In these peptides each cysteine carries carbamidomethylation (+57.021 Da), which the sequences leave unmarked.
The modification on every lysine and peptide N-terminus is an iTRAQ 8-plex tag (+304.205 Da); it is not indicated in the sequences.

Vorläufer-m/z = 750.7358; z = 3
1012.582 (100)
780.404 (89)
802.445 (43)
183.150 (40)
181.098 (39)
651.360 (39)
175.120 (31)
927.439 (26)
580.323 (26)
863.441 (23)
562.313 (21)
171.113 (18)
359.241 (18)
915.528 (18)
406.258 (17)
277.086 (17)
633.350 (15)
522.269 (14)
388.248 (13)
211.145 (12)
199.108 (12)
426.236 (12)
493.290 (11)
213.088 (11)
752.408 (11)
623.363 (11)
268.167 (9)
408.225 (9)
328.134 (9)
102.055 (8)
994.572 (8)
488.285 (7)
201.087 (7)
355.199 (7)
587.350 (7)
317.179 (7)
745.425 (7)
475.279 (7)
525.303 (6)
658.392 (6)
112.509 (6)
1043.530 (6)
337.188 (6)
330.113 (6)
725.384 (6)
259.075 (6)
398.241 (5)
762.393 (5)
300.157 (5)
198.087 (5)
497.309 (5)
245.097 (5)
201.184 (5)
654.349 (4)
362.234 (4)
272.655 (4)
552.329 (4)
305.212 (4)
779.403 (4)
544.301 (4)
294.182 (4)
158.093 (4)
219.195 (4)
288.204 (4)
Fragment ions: 175.120 is y1 | 288.204 is y2 | 359.241 is y3 | 488.285 is y4 | 587.350 is y5 | 294.182 is y5^2+ | 658.392 is y6 | 745.425 is y7 | 802.445 is y8 | 915.528 is y9 | 1012.582 is y10 | 406.258 is b1 | 493.290 is b2 | 580.323 is b3 | 651.360 is b4 | 780.404 is b5 | 927.439 is b6 | 158.093 is y1-NH3 | 994.572 is y10-H2O | 475.279 is b2-H2O | 562.313 is b3-H2O | 633.350 is b4-H2O | 762.393 is b5-H2O | 863.441 is b6-CH4SO | 552.329 is a3 | 623.363 is a4 | 752.408 is a5 | 171.113 is internal LG | 181.098 is internal PT-H2O | 183.150 is internal IP-CO | 199.108 is internal PT | 201.087 is internal AE | 211.145 is internal IP | 245.097 is internal M(+15.99)P | 259.075 is internal EM(+15.99)-H2O | 268.167 is internal PLG | 277.086 is internal EM(+15.99) | 300.157 is internal AVE | 355.199 is internal PLGS | 426.236 is internal PLGSA | 525.303 is internal PLGSAV | 102.055 is immonium E | 305.212 is intact tag
Rank 1: TSSAEM(+15.99)PTIPLGSAVEAIR
Probability correct: 99%
Modified residues: oxidation on M6; Calculated monoisotopic mass: 2249.1880 Da; Bond coverage: 16 of 18; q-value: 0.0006; From protein: MICOS complex subunit Mic60 (Immt, Q3KR86); Location: 534-552; Precursor neutral mass: 2249.186 Da; Order taken from the database: P7-I9

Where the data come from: organism=Rattus rattus. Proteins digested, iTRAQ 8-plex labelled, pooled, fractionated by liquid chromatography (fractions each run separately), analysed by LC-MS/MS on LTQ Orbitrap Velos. Experimental condition: material: INS-1E insulinoma cells; strain: INS-1E. Proteins were cut into peptides with trypsin. The measurements used LTQ Orbitrap Velos as the mass spectrometer and HCD for fragmentation.